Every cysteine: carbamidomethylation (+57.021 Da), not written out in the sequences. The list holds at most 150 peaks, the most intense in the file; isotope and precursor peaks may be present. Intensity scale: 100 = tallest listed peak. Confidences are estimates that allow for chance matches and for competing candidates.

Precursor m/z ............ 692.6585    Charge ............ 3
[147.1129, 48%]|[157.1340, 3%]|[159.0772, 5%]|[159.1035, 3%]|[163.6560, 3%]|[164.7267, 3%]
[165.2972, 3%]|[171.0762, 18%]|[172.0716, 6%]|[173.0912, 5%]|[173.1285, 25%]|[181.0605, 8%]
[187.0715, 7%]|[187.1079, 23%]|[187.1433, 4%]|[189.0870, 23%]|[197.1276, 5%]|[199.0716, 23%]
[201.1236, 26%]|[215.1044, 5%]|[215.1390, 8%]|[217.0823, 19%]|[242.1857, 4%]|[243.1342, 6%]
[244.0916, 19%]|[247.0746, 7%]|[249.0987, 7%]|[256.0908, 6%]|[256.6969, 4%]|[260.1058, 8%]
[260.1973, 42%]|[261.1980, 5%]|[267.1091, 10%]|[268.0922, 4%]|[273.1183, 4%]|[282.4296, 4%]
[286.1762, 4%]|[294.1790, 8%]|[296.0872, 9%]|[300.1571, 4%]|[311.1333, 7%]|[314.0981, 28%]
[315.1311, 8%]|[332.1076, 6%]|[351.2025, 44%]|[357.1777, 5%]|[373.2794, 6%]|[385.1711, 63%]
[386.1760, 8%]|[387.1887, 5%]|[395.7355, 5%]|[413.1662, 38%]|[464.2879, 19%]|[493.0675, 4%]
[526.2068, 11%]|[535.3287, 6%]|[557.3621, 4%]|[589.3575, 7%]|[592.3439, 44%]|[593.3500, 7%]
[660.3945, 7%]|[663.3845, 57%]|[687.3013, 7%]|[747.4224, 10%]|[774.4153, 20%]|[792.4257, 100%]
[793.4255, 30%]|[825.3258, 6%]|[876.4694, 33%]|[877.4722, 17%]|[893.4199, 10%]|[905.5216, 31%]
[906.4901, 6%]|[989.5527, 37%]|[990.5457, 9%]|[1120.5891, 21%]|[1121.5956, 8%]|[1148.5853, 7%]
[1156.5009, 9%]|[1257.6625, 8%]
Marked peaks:
147.11	y1
260.20	y2
373.28	y3
187.14	y3²⁺
589.36	y5
660.39	y6
747.42	y7
876.47	y8
989.55	y9
1120.59	y10
1257.66	y11
217.08	b2
332.11	b3
242.19	y2-H2O
286.18	y5-H2O²⁺
199.07	b2-H2O
314.10	b3-H2O
413.17	b4-H2O
189.09	a2
526.21	int(MQEH)
261.20	y2 iso1
877.47	y8 iso1
1121.60	y10 iso1
Best candidate: ESDVMQEHMLESASEILK
ID confidence: secure
Precursor error: -0.7 ppm
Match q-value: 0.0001
Protein: Serine--tRNA ligase (serS, P56458)
Organism: Helicobacter pylori
Neutral mass: 2074.954 Da

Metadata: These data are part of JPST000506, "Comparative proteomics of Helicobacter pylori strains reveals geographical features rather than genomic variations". Sample details: organism: Helicobacter pylori. Protein digestion was performed with trypsin.